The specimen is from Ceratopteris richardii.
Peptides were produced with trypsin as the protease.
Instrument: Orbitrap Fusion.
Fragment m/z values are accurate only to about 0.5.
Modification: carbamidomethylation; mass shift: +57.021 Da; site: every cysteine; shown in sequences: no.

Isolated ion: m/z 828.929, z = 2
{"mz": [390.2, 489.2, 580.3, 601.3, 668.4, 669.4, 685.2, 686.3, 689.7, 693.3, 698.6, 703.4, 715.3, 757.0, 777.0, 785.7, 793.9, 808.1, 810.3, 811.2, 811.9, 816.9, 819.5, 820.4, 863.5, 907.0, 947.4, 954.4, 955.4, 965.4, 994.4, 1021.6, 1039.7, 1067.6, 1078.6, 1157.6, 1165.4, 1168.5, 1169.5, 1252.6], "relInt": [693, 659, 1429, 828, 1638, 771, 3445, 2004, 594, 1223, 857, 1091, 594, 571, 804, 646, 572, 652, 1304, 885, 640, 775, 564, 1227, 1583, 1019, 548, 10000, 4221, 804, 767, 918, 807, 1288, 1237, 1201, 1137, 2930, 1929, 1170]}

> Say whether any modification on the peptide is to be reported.
None to report.

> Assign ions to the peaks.
- y5, 601.3
- y6 +N, 715.3
- y9 +PAA, 954.4
- y10 +L, 1067.6
- y11 +T, 1168.5
- y13^2+ +QV, 698.6
- b3 +NFQ, 390.2
- b4 +V, 489.2
- b6 +TL, 703.4
- b6-H2O, 685.2
- y9 13C, 955.4
- y11 13C, 1169.5

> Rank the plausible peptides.
NFQVTLPAANPGHYK
How sure: 0.99
Other contenders: -